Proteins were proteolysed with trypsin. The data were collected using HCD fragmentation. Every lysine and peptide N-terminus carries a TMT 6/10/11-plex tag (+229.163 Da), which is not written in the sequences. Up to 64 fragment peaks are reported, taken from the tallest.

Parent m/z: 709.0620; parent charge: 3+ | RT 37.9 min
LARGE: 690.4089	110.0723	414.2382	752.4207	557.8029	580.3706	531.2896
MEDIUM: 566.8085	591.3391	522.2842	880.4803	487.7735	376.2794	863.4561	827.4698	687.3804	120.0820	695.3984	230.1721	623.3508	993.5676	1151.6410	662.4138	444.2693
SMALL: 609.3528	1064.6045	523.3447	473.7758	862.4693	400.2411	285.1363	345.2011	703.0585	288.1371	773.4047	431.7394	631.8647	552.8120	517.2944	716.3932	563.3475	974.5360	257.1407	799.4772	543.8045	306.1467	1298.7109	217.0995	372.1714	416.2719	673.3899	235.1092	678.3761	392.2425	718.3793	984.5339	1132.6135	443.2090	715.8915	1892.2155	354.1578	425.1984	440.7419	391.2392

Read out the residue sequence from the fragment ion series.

The 3+ precursor at m/z 709.0620 corresponds to a neutral mass of 2124.164 Da.

y series, C-terminal end first, starting from the mass of water plus a proton (19.018):
y1 376.2794: +357.2616 = K(+229.16)
y2 523.3447: +147.0653 = F
y3 580.3706: +57.0259 = G
y4 695.3984: +115.0278 = tentatively D
y5 752.4207: +57.0223 = G
y6 880.4803: +128.0596 = Q
y7 993.5676: +113.0873 = L/I
y8 1064.6045: +71.0369 = A
y9 1151.6410: +87.0365 = S
y10 1298.7109: +147.0699 = F
MH+ exceeds the last y ion by 826.46, corresponding to an unassigned stretch

b series (read from the N-terminus; start 1.007, a proton):
b1 345.2011: +344.1938 = D with the terminal +229.16
b2 444.2693: +99.0682 = V
b3 591.3391: +147.0698 = F
b4 690.4089: +99.0698 = V
b5 827.4698: +137.0609 = H
b6 974.5360: +147.0662 = F
b8 1132.6135: +158.0775 = a gap (could be A + S, or G + T, in either order)

Partial sequence: DVFVHFSALQG[115.0278]GFK. L = Leu or Ile.

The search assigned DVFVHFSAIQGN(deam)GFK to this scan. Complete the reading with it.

N(deam) accounts for the 115.0278 gap (calc. 115.027).
Whole peptide: calculated 2124.141 Da, measured 2124.164.

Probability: 0.99
What each peak is:
ion	m/z
imm. H	110.0723
imm. F	120.0820
int(FS-H2O)	217.0995
whole tag	230.1721
int(FS)	235.1092
int(HF-CO)	257.1407
int(HF)	285.1363
int(FSA-H2O)	288.1371
int(FSA)	306.1467
b1	345.2011
int(HFS-H2O)	354.1578
int(HFS)	372.1714
y1	376.2794
b5 2+	414.2382
a2	416.2719
y6 2+	440.7419
int(HFSA)	443.2090
b2	444.2693
b6 2+	487.7735
b7-H2O 2+	522.2842
y2	523.3447
b7 2+	531.2896
b8-H2O 2+	557.8029
a3	563.3475
b8 2+	566.8085
y3	580.3706
b3	591.3391
b9 2+	623.3508
a4	662.4138
y4-NH3	678.3761
b10 2+	687.3804
b4	690.4089
y4	695.3984
precursor-H2O 3+	703.0585
b11 2+	715.8915
b11 2+ isotope	716.3932
y5	752.4207
b12 2+	773.4047
a5	799.4772
b5	827.4698
y6-NH3	863.4561
y6	880.4803
b6	974.5360
y7	993.5676
y8	1064.6045
b8	1132.6135
y9	1151.6410
y10	1298.7109